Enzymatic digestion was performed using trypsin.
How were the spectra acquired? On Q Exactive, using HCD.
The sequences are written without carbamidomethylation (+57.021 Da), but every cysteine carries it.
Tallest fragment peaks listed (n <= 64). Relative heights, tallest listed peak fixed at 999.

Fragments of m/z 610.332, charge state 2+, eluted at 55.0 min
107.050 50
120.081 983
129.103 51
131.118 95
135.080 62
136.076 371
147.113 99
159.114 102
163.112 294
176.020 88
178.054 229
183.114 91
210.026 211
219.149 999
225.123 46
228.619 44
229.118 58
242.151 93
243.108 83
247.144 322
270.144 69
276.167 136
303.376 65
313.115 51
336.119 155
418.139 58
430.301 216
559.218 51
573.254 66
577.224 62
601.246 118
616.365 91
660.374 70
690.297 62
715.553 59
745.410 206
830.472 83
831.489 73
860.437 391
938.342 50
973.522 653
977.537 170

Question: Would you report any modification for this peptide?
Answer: None to report.

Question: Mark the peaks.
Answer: 147.113 is y1; 430.301 is y4; 616.365 is y6; 745.410 is y7; 860.437 is y8; 973.522 is y9; 247.144 is b2; 129.103 is y1-H2O; 219.149 is a2; 229.118 is internal LD; 120.081 is Imm-F

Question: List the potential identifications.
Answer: FVLDEADGLLK (0.99)

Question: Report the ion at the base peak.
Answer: The signal at m/z 219.149 corresponds to a2, namely the first 2 residues (FV), charge 1+, minus CO.